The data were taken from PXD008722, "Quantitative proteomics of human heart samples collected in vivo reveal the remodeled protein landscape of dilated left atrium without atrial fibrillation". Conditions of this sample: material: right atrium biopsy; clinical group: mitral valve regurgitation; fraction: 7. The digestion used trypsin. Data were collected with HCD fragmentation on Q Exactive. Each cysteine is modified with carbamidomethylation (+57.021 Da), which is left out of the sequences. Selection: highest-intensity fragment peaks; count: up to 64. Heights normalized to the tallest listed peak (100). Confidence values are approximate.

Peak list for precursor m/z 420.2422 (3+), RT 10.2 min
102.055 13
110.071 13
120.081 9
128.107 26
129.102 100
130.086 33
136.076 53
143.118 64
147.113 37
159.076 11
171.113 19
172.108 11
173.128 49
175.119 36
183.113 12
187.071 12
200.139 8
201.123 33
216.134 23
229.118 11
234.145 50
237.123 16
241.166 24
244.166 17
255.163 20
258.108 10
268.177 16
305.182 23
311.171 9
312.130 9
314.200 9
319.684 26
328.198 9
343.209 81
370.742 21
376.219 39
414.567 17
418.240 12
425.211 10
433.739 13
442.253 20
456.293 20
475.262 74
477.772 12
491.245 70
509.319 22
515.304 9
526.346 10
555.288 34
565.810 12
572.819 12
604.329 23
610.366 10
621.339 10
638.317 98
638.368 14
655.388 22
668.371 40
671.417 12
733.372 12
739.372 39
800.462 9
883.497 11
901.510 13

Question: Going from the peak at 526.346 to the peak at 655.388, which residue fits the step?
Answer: The step is 129.042; glutamate (E) has residue mass 129.043 and matches it.

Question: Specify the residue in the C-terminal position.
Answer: K, lysine.

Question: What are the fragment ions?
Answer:
| m/z | ion |
|---|---|
| 147.113 | y_1 +K |
| 234.145 | y_2 +S |
| 305.182 | y_3 +A |
| 376.219 | y_4 +A |
| 491.245 | y_5 +D |
| 604.329 | y_6 +L |
| 733.372 | y_7 +E |
| 565.810 | y_10(2+) +RLQ |
| 526.346 | b_4 |
| 655.388 | b_5 +E |
| 328.198 | b_5(2+) |
| 883.497 | b_7 +LD |
| 442.253 | b_7(2+) |
| 477.772 | b_8(2+) +A |
| 129.102 | y_1-H2O |
| 130.086 | y_1-NH3 |
| 216.134 | y_2-H2O |
| 237.123 | y_5-H2O(2+) |
| 268.177 | b_2-NH3 |
| 509.319 | b_4-NH3 |
| 255.163 | b_4-NH3(2+) |
| 319.684 | b_5-NH3(2+) |
| 433.739 | b_7-NH3(2+) |
| 414.567 | precursor-NH3(3+) |
| 258.108 | internal-DAA |
| 102.055 | E immonium |

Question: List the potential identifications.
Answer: KRLQELDAASK - very high, 99%

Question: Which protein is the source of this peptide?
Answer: Clathrin light chain B (CLTB, P09497), residues 112 to 122.

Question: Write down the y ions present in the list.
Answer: y1, y2, y3, y4, y5, y6, y7 and y10.